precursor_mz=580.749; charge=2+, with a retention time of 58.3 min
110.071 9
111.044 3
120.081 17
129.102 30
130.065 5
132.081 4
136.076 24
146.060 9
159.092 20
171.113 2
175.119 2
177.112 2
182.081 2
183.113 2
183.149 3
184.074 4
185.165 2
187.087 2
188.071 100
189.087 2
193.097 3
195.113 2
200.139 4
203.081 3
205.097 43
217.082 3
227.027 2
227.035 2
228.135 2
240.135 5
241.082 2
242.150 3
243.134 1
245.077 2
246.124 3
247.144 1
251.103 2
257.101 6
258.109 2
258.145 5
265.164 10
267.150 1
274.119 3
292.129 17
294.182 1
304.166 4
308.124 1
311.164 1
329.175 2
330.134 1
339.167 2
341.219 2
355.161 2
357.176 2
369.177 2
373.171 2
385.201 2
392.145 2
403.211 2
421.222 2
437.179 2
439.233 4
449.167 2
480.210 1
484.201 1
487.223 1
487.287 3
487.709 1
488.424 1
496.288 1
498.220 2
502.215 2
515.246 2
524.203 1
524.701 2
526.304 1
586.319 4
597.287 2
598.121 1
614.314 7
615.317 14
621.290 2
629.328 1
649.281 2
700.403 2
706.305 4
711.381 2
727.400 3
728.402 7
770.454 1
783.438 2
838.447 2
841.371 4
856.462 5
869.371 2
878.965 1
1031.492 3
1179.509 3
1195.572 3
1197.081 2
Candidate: KEDEFGYSW
Certainty: secure
Bonds covered: 7 of 8 | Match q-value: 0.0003 | Source protein: Multiple PDZ domain protein (MPDZ, O75970) | Taxon: Homo sapiens
Explained peaks:
ion	m/z
immonium F	120.081
immonium Y	136.076
immonium W	159.092
y1-H2O	187.087
y1	205.097
b2-H2O	240.135
b2	258.145
y2-H2O	274.119
y2	292.129
internal GYS	308.124
b3-H2O	355.161
b3	373.171
internal DEF	392.145
y3-H2O	437.179
internal DEFG	449.167
b4-H2O	484.201
b4	502.215
a5	621.290
b5	649.281
b6	706.305
a7	841.371
b7	869.371

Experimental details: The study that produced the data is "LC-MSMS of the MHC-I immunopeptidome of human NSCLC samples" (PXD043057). Source organism: Homo sapiens. Was there a digestion step? No, the peptides were measured without protease treatment. Acquisition was done on orbitrap.